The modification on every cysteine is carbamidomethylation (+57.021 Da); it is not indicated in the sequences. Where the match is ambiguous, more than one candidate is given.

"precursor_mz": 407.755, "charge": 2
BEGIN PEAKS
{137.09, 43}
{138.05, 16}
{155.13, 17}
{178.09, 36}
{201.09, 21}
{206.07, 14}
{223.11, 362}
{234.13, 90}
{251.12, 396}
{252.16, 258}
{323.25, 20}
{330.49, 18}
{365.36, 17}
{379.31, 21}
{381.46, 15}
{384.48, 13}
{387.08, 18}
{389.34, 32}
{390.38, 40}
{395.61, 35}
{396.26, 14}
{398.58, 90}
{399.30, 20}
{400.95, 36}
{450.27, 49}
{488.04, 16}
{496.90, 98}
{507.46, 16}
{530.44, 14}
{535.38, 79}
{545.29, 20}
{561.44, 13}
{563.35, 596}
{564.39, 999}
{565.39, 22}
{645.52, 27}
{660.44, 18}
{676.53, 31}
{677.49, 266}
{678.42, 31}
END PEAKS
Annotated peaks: 155.13: y1 +K(+8), 252.16: y2 +P, 564.39: y6, 677.49: y7 +I, 251.12: b2 +HI, 379.31: b4 +GA, 450.27: b5 +A, 563.35: b6 +L, 137.09: y1-H2O, 545.29: b6-H2O, 223.11: a2, 535.38: a6, 234.13: y2-H2O or b2-NH3, 398.58: precursor-H2O++, 565.39: y6 13C, 678.42: y7 13C
ID: HIGAALPK(+8)
ID confidence: firm, 99%
PTMs: a heavy SILAC label on K8
Calculated monoisotopic mass: 813.4952 Da
Share of listed intensity explained: 85%
Bond coverage: 6 of 7
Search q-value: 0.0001
Protein's organism: Staphylococcus aureus
Neutral mass: 813.495 Da
Order not fixed by the main ion series: G3-A4

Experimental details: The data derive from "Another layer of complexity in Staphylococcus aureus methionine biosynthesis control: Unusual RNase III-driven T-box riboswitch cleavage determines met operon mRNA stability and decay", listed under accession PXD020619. Biological source: Staphylococcus aureus subsp. aureus str. Newman. Proteolysis was carried out with trypsin. Ions fragmented via CID. Low-resolution MS/MS; allow 0.5 m/z on fragment masses.